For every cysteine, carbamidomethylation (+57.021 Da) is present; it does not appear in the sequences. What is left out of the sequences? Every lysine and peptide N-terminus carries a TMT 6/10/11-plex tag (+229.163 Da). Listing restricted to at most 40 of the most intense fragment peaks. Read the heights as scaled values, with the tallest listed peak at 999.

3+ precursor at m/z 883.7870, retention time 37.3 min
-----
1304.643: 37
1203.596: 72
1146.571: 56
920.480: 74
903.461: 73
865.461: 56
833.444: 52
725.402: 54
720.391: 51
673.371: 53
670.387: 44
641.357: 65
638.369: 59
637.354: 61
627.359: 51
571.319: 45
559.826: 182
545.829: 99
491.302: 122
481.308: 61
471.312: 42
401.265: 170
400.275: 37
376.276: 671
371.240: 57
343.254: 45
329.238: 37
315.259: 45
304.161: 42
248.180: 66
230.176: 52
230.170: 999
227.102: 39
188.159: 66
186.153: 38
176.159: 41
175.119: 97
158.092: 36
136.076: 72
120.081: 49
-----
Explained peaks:
mz,ion
175.119,y1
329.238,b1
401.265,b3²⁺
559.826,b6²⁺
641.357,b7²⁺
720.391,b9²⁺
833.444,b11²⁺
158.092,y1-NH3
371.240,y3-CH4SO
571.319,y5-CH4SO
670.387,y6-CH4SO
920.480,y8-CH4SO
1146.571,y10-CH4SO
1203.596,y11-CH4SO
1304.643,y12-CH4SO
136.076,immonium Y
230.170,whole tag
Assignment: VKDSTEYTGPESYVAEM[+15.9949]IR (highly likely, 90%)
Modifications: oxidation on M17
Chemical formula: C110[13C]8H187N25[15N]2O39S
Precursor mass error: -0.7 ppm
Organism: Rattus norvegicus
Order not fixed by the main ion series: K2-D3, S4-E6, T8-G9, P10-E11, S12-I18

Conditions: Organism(s): Rattus norvegicus. Sample details: material: whole brain. Proteolysis: trypsin. The instrument was Orbitrap Fusion, and the fragmentation method was HCD.